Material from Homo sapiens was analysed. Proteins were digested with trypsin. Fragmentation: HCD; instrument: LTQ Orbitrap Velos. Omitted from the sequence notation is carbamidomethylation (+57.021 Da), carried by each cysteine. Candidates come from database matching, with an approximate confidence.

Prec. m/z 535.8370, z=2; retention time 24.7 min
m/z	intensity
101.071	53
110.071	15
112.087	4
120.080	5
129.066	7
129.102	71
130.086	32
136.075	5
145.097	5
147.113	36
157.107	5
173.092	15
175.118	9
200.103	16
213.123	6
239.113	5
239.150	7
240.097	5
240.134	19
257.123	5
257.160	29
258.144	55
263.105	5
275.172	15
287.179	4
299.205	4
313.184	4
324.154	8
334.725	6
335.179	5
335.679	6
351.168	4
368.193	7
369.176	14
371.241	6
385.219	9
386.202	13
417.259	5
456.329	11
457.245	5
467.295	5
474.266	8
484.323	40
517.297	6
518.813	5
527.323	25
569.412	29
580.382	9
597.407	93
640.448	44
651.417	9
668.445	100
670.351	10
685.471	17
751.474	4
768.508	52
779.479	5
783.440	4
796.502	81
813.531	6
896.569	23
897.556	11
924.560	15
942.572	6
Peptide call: RLTLLAQQK
Match probability: 99%
Lower-ranked matches: none
Chemical formula: C47H87N15O13 | Error: -1.2 ppm | Share of listed intensity explained: 79% | Bond coverage: 6 of 8 | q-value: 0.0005 | From protein: Long-chain-fatty-acid--CoA ligase 4 (ACSL4, O60488) | Species: Homo sapiens | Measured neutral mass: 1069.659 Da | Order not fixed by the main ion series: R1-T3
Assignments: y1 at 147.113, y2 at 275.172, y4 at 474.266, b3 at 371.241, b4 at 484.323, b5 at 597.407, b5++ at 299.205, b6 at 668.445, b6++ at 334.725, b7 at 796.502, b8 at 924.560, y1-H2O at 129.102, y1-NH3 at 130.086, y2-H2O at 257.160, y2-NH3 at 258.144, y3-H2O at 385.219, y3-NH3 at 386.202, b4-NH3 at 467.295, b5-NH3 at 580.382, b6-NH3 at 651.417, b7-NH3 at 779.479, a4 at 456.329, a5 at 569.412, a6 at 640.448, a7 at 768.508, a8 at 896.569, prec-NH3++ at 527.323, internal-AQ at 200.103, internal-QQ at 257.123, internal-LAQ at 313.184, imm Q at 101.071, imm R-NH3 at 112.087